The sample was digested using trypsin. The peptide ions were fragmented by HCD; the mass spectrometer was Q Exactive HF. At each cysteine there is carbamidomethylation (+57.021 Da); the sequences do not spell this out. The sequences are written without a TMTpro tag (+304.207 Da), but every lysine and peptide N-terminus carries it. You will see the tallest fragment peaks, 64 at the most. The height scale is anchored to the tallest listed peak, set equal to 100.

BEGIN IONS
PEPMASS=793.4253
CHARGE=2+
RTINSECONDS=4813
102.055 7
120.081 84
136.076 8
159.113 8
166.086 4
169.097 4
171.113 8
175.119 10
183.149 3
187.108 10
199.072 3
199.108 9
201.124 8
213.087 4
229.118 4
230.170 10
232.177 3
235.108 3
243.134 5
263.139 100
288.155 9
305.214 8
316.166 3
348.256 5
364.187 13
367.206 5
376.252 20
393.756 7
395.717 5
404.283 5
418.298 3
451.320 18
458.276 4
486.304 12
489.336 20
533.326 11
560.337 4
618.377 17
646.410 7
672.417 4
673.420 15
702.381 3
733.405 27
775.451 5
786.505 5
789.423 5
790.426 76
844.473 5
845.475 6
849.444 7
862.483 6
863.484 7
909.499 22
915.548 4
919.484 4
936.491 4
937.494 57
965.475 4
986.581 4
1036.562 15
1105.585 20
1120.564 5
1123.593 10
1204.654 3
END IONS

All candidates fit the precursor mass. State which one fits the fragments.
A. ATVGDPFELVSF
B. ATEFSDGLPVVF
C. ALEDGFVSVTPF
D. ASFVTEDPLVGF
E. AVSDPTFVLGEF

C, sequence ALEDGFVSVTPF. For the b and y ions, the match counts are 3 for A, 2 for B, 11 for C, 2 for D and 2 for E.

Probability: 99%
Fragment ions:
102.06  E immonium
120.08  F immonium
159.11  int VS-CO
166.09  y1
169.10  int VS-H2O
171.11  int TP-CO
187.11  int VS
199.11  int TP
201.12  int VT
243.13  int LE
263.14  y2
288.16  int SVT
305.21  whole tag
348.26  a1
364.19  y3
376.25  b1
489.34  b2
618.38  b3
733.41  b4
790.43  b5
909.50  a6
919.48  b6-H2O
937.49  b6
1036.56  b7
1105.59  b8-H2O
1123.59  b8
1204.65  b9-H2O